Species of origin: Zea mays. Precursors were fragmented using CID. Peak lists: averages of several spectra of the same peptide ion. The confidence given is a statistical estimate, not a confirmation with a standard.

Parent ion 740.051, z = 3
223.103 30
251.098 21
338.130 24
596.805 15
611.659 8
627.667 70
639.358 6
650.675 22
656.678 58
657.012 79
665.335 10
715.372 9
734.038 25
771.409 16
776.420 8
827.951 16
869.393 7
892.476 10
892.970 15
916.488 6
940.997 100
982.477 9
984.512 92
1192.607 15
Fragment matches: y7 (869.393) | y8 +L (982.477) | y10 +PI (1192.607) | y10^2 (596.805) | y11^2 +H (665.335) | y13^2 +IV (771.409) | y14^2 +L (827.951) | y15^2 +E (892.476) | y16^2 +P (940.997) | y16^3 (627.667) | y17^2 +S (984.512) | y17^3 (656.678) | b2 +SY (251.098) | b3 +S (338.130) | a2 (223.103) | prec-H2O^3 (734.038) | y17^3 iso1 (657.012) | y15^2 iso1 (892.970)
Possible peptides:
- SYSPELIVHPILEESYSVR (confidence 0.99)
Chemical formula: C101H156N24O32
Calculated monoisotopic mass: 2217.1317 Da
Intensity explained: 91%
Residues whose order the peaks leave open: S1-Y2, I7-V8, P10-I11, E13-R19